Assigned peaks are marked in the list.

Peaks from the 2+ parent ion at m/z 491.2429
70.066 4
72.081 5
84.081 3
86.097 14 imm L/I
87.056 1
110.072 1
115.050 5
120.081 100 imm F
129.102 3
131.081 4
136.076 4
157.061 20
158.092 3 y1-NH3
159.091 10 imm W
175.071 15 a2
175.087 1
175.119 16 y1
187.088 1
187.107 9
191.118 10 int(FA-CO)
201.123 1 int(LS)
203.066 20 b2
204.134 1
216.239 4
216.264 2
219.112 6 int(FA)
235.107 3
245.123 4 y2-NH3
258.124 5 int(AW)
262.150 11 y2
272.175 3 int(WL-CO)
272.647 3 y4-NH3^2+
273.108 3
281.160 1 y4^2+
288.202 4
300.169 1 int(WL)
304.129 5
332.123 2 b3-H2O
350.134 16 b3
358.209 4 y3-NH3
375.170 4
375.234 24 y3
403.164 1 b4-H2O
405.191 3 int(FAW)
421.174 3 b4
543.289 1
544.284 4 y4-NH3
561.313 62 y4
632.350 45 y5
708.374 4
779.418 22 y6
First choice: SDFAWLSR - 99%
Mods: none
Formula: C45H64N12O13
Calculated monoisotopic mass: 980.4716 Da
Mass error: -0.3 ppm
Species: Streptococcus mutans
Residues whose order the peaks leave open: S1-D2

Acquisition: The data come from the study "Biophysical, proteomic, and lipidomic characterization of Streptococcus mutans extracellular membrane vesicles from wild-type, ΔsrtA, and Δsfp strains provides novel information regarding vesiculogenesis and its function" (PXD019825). Species sampled: Streptococcus mutans serotype C. The enzyme used for digestion was trypsin. Instrument for these spectra: Q Exactive HF.